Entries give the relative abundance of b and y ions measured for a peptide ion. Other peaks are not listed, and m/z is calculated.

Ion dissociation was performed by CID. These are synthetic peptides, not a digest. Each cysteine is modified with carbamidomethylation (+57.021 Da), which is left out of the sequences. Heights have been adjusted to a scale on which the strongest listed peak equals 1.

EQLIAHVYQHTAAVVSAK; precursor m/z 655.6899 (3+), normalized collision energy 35
[202.629,0.01][y4++] [252.163,0.01][y5++] [258.108,0.09][b2] [305.182,0.03][y3]
[323.200,0.02][y7++] [371.193,0.07][b3] [396.224,0.01][b7++] [404.250,0.04][y4]
[442.253,0.12][y9++] [484.277,0.06][b4] [506.283,0.05][y10++] [555.314,0.43][b5]
[574.356,0.09][y6] [587.814,0.31][y11++] [610.315,0.11][b10++] [637.349,1.00][y12++]
[645.393,0.28][y7] [660.838,0.03][b11++] [692.373,0.06][b6] [705.878,0.27][y13++]
[741.397,0.97][y14++] [746.441,0.42][y8] [781.410,0.08][b14++] [791.441,0.12][b7]
[797.939,0.60][y15++] [854.481,0.52][y16++] [874.460,0.05][b16++] [883.500,0.12][y9]
[909.979,0.04][b17++] [954.504,0.08][b8] [1011.558,0.02][y10] [1082.563,0.03][b9]
[1174.621,0.04][y11] [1219.622,0.01][b10] [1273.690,0.02][y12]

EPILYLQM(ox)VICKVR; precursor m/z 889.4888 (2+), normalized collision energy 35
[274.187,0.01][y2] [340.187,0.01][b3] [402.282,0.03][y3] [453.271,0.01][b4]
[461.254,0.01][y7++] [525.283,0.01][y8++] [562.313,0.13][y4] [581.825,0.01][y9++]
[616.334,0.03][b5] [663.357,0.04][y10++] [675.397,0.07][y5] [719.899,0.09][y11++]
[729.418,0.03][b6] [752.899,0.01][b12++] [774.465,0.06][y6] [776.441,0.04][y12++]
[802.433,0.01][b13++] [824.967,0.15][y13++] [857.477,1.00][b7] [921.501,0.04][y7]
[1004.512,0.01][b8] [1049.559,0.10][y8] [1103.581,0.02][b9] [1162.644,0.12][y9]
[1216.665,0.03][b10] [1325.707,0.06][y10] [1376.695,0.01][b11] [1438.791,0.01][y11]
[1504.790,0.01][b12] [1551.875,0.01][y12] [1603.859,0.03][b13]

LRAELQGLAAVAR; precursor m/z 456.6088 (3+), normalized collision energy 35
[171.118,0.01][b3++] [173.116,0.01][y3++] [175.119,0.03][y1] [208.634,0.01][y4++]
[244.153,0.06][y5++] [246.156,0.09][y2] [270.192,0.01][b2] [292.182,0.01][b5++]
[300.695,0.07][y6++] [329.206,0.07][y7++] [341.230,0.02][b3] [345.224,0.25][y3]
[356.211,0.20][b6++] [384.722,0.10][b7++] [393.235,0.03][y8++] [416.262,0.50][y4]
[441.264,1.00][b8++] [449.777,0.01][y9++] [470.272,0.02][b4] [476.782,0.48][b9++]
[487.299,0.64][y5] [512.301,0.25][b10++] [549.817,0.01][y11++] [561.835,0.15][b11++]
[583.356,0.04][b5] [600.383,0.03][y6] [627.867,0.01][y12++] [657.404,0.18][y7]
[711.415,0.07][b6] [768.436,0.08][b7] [785.463,0.01][y8] [881.520,0.04][b8]
[898.547,0.01][y9] [952.557,0.01][b9] [1023.595,0.01][b10]

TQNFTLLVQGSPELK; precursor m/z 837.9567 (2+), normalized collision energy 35
[260.197,0.04][y2] [344.156,0.04][b3] [389.239,0.01][y3] [429.240,0.02][y8++]
[486.292,0.54][y4] [491.225,0.10][b4] [542.324,0.03][y10++] [573.324,0.32][y5]
[592.273,0.21][b5] [630.346,0.55][y6] [666.382,0.04][y12++] [705.357,0.39][b6]
[723.404,0.09][y13++] [758.404,0.73][y7] [787.433,0.05][y14++] [818.441,0.35][b7]
[857.473,0.65][y8] [917.509,0.25][b8] [970.557,1.00][y9] [1045.568,0.24][b9]
[1083.641,0.80][y10] [1102.589,0.16][b10] [1184.688,0.29][y11] [1189.621,0.47][b11]
[1286.674,0.01][b12] [1331.757,0.11][y12] [1415.717,0.07][b13] [1445.800,0.22][y13]
[1528.801,0.14][b14] [1573.858,0.01][y14]

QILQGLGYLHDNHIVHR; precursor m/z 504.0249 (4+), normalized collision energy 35
[175.119,0.04][y1] [175.448,0.04][y4+++] [206.127,0.01][y3++] [221.135,0.01][y5+++]
[242.150,0.14][b2] [259.149,0.01][y6+++] [262.669,0.06][y4++] [297.491,0.01][y7+++]
[312.178,0.05][y2] [331.198,0.01][y5++] [343.178,0.07][y8+++] [355.234,0.04][b3]
[380.872,0.09][y9+++] [388.220,0.40][y6++] [411.246,0.49][y3] [435.227,0.16][y10+++]
[445.733,0.09][y7++] [454.234,0.78][y11+++] [483.293,0.01][b4] [491.928,0.24][y12+++]
[514.263,0.25][y8++] [524.330,0.12][y4] [534.951,0.07][b14+++] [540.314,0.02][b5]
[562.317,0.11][b10++] [567.974,0.01][b15+++] [570.805,0.31][y9++] [613.660,0.02][b16+++]
[619.830,0.03][b11++] [652.336,0.16][y10++] [653.398,0.04][b6] [661.389,0.01][y5]
[680.847,1.00][y11++] [710.420,0.01][b7] [737.389,0.15][y12++] [745.381,0.02][b13++]
[765.900,0.13][y13++] [775.432,0.02][y6] [801.923,0.01][b14++] [829.929,0.01][y14++]
[851.457,0.01][b15++] [873.483,0.01][b8] [886.471,0.01][y15++] [890.459,0.01][y7]
[1027.518,0.01][y8] [1140.602,0.01][y9] [1360.687,0.01][y11]

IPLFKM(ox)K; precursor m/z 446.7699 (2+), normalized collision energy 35
[147.113,0.05][y1] [211.144,0.06][b2] [285.159,0.01][y4++] [294.148,0.02][y2]
[300.199,0.07][b5++] [324.228,0.02][b3] [341.701,0.07][y5++] [373.717,0.01][b6++]
[390.228,1.00][y6++] [422.243,0.02][y3] [471.297,0.01][b4] [569.312,0.08][y4]
[599.392,0.02][b5] [682.396,0.15][y5] [746.427,0.02][b6] [779.448,0.10][y6]

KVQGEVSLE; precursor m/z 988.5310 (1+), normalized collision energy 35
[348.177,0.01][y3] [356.229,0.03][b3] [413.251,0.01][b4] [447.245,0.01][y4]
[542.293,0.10][b5] [576.288,0.01][y5] [633.309,0.01][y6] [641.362,0.41][b6]
[728.394,0.19][b7] [761.368,0.07][y7] [841.478,1.00][b8] [860.436,0.05][y8]

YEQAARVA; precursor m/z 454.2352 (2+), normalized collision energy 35
[208.634,0.01][y4++] [293.113,0.57][b2] [345.224,0.17][y3] [360.177,0.20][b6++]
[372.704,0.03][y7++] [416.262,0.33][y4] [421.172,0.22][b3] [487.299,0.64][y5]
[492.209,0.14][b4] [563.246,0.06][b5] [615.357,1.00][y6] [719.347,0.19][b6]
[744.400,0.04][y7] [818.416,0.02][b7]

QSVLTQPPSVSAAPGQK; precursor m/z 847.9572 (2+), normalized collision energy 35
[275.171,0.01][y2] [315.166,0.01][b3] [332.193,0.01][y3] [379.214,0.01][y8++]
[428.250,0.02][b4] [429.246,0.09][y4] [471.256,0.01][y10++] [500.283,0.02][y5]
[519.783,0.02][y11++] [529.298,0.02][b5] [571.320,0.01][y6] [583.812,0.01][y12++]
[634.336,0.01][y13++] [657.357,0.16][b6] [658.352,0.07][y7] [690.878,0.01][y14++]
[740.412,0.01][y15++] [754.409,0.02][b7] [757.420,0.01][y8] [783.928,0.01][y16++]
[938.494,0.01][b9] [941.505,0.03][y10] [1037.563,0.03][b10] [1038.558,1.00][y11]
[1124.595,0.01][b11] [1166.616,0.07][y12] [1195.632,0.01][b12] [1266.669,0.07][b13]
[1267.664,0.08][y13] [1363.722,0.01][b14] [1380.748,0.02][y14] [1420.743,0.01][b15]
[1479.817,0.01][y15] [1548.802,0.01][b16] [1566.849,0.01][y16]

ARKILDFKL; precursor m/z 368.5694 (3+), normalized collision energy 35
[114.576,0.02][b2++] [130.602,0.03][y2++] [132.102,0.23][y1] [261.650,0.03][y4++]
[318.192,0.20][y5++] [349.221,0.40][b6++] [356.240,0.83][b3] [374.734,0.09][y6++]
[407.265,0.70][y3] [422.756,0.34][b7++] [438.781,0.03][y7++] [469.325,0.43][b4]
[516.832,0.01][y8++] [522.292,1.00][y4] [582.409,0.12][b5] [635.376,0.32][y5]
[697.436,0.72][b6] [748.460,0.01][y6] [844.504,0.18][b7] [876.555,0.01][y7]

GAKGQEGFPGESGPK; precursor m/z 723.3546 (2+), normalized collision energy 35
[244.166,0.02][y2] [257.161,0.03][b3] [301.187,0.03][y3] [314.182,0.05][b4]
[336.172,0.01][y7++] [388.190,0.20][b8++] [388.219,0.20][y4] [436.717,0.01][b9++]
[438.217,0.01][y9++] [442.241,0.10][b5] [465.227,0.01][b10++] [517.262,0.03][y5]
[529.749,0.01][b11++] [566.767,0.01][y11++] [571.283,0.23][b6] [573.265,0.01][b12++]
[574.283,0.06][y6] [595.278,0.01][y12++] [601.775,0.02][b13++] [628.305,0.07][b7]
[650.302,0.02][b14++] [659.325,0.86][y13++] [671.336,1.00][y7] [694.844,0.05][y14++]
[775.373,0.39][b8] [818.404,0.13][y8] [872.426,0.02][b9] [875.426,0.68][y9]
[929.448,0.03][b10] [1004.468,0.37][y10] [1058.490,0.16][b11] [1132.527,0.10][y11]
[1145.522,0.04][b12] [1189.548,0.64][y12] [1202.544,0.05][b13] [1299.596,0.01][b14]
[1317.643,0.03][y13]

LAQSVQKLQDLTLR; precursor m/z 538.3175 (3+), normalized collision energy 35
[175.119,0.01][y1] [185.128,0.13][b2] [195.129,0.01][y3++] [251.671,0.02][y4++]
[288.203,0.04][y2] [309.184,0.01][y5++] [313.187,0.13][b3] [373.214,0.05][y6++]
[378.224,0.03][b7++] [389.251,0.19][y3] [400.219,0.06][b4] [429.756,0.05][y7++]
[434.766,0.17][b8++] [493.803,0.25][y8++] [498.795,0.27][b9++] [499.287,0.38][b5]
[502.335,0.18][y4] [556.309,0.18][b10++] [557.833,0.50][y9++] [607.367,0.44][y10++]
[612.851,0.10][b11++] [617.362,0.49][y5] [627.346,0.06][b6] [650.883,0.87][y11++]
[663.375,0.04][b12++] [714.912,1.00][y12++] [719.917,0.01][b13++] [745.420,0.25][y6]
[750.431,0.31][y13++] [755.441,0.09][b7] [858.504,0.03][y7] [868.525,0.08][b8]
[986.599,0.01][y8] [996.584,0.01][b9] [1111.611,0.01][b10] [1213.726,0.01][y10]